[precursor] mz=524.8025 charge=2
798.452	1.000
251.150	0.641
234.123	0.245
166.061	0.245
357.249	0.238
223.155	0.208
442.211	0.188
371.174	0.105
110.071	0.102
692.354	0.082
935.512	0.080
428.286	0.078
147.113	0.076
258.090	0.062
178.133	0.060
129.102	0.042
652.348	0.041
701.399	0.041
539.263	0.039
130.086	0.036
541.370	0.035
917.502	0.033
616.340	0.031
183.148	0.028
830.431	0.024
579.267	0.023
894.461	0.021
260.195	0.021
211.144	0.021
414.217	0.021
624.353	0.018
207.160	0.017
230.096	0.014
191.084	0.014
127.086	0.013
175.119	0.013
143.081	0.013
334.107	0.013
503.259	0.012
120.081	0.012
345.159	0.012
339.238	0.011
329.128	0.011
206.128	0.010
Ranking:
1) LHPC(cam)LAPIK - 99%
Mods: carbamidomethylation on C4 | Molecular formula: C48H81N13O11S | Explained intensity: 79%
Peak annotations:
147.113 y1
260.195 y2
357.249 y3
428.286 y4
541.370 y5
701.399 y6
798.452 y7
935.512 y8
251.150 b2
692.354 b6
129.102 y1-H2O
130.086 y1-NH3
339.238 y3-H2O
223.155 a2
183.148 internal PI-CO
211.144 internal PI
230.096 internal PC(cam)-CO
258.090 internal PC(cam)
345.159 internal C(cam)LA
371.174 internal PC(cam)L
442.211 internal PC(cam)LA
539.263 internal PC(cam)LAP
652.348 internal PC(cam)LAPI
110.071 imm. H

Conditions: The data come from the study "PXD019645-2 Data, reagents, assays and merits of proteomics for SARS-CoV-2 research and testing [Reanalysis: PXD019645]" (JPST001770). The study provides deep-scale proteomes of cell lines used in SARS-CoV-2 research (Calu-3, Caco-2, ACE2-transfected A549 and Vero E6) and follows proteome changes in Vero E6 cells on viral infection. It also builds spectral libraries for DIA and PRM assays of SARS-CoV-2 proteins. Digestion: trypsin. Instrument = Orbitrap Fusion Lumos.